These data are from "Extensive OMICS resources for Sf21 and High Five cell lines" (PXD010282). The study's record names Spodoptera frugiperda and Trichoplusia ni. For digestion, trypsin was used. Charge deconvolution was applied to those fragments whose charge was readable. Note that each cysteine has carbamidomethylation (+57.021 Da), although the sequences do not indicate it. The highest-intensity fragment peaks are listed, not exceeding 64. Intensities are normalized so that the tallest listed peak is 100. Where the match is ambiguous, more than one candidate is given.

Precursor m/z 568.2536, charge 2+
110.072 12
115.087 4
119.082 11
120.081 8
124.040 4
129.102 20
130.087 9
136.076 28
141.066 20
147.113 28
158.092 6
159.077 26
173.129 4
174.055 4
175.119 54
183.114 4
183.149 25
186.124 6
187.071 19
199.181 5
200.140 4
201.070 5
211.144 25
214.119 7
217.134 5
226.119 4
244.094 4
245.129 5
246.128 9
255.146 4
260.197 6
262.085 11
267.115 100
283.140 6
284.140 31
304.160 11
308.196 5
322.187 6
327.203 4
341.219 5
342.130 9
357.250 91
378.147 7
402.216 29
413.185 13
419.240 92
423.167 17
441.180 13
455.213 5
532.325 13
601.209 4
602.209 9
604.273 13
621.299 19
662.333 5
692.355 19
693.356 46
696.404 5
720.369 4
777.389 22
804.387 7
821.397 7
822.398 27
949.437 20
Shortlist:
- GEGDGVW[Dioxidation]VER (fairly confident, 90%)
Mods: dioxidation on W7
Error: -1.3 ppm
Share of listed intensity explained: 19%
Cleavages seen: 7 of 9
Precursor neutral mass: 1134.493 Da
Stretches of unproven order: G1-E2, W7-V8
Marked peaks: y1-NH3 158.09; a2 159.08; y1 175.12; b2 187.07; b3 244.09; y2 304.16; y4-NH3 604.27; y4 621.30; y5 720.37; y6 777.39; y8 949.44